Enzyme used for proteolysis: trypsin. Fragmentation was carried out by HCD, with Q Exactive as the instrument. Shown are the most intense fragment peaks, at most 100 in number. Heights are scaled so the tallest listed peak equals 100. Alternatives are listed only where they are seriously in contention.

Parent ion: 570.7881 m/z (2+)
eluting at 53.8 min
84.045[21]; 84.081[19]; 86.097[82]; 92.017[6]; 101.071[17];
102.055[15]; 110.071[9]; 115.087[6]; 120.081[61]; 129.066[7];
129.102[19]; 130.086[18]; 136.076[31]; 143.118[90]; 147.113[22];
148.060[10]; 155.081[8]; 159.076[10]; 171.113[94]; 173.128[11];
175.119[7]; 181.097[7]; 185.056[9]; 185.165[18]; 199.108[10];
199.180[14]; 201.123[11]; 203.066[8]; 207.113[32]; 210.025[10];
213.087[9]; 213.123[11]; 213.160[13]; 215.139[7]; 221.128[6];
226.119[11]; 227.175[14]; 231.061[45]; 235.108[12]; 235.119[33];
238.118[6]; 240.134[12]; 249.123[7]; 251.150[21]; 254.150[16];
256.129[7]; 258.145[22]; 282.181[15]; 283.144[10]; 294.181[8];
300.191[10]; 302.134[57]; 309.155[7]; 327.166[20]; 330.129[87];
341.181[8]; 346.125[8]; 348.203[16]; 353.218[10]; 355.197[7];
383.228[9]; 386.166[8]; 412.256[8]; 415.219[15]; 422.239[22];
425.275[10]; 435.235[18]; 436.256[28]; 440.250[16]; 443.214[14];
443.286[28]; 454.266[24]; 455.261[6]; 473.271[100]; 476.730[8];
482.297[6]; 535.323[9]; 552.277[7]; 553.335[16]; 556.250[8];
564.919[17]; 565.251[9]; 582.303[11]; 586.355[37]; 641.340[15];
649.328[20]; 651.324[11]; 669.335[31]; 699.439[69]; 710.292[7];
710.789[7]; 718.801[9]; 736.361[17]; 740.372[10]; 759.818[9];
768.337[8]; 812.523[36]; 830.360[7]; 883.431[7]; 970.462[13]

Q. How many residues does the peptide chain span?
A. 11 residues in total.

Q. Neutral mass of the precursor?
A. The calculation (m/z − 1.00728) × 2 returns 1139.562 Da.

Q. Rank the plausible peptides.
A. VASFSPHLPGE, probability 0.99

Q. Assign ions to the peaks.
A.
mz,ion
84.045,immonium E-18
86.097,immonium L/I
102.055,immonium E
110.071,immonium H
120.081,immonium F
143.118,a(2)
148.060,y(1)
171.113,b(2)
240.134,b(3)-18
258.145,b(3)
302.134,y(3)
348.203,internal-PHL
415.219,y(4)
435.235,internal-SPHL
476.730,y(9)-18(2+)
552.277,y(5)
649.328,y(6)
736.361,y(7)
883.431,y(8)
970.462,y(9)

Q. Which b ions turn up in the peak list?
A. b2 and b3.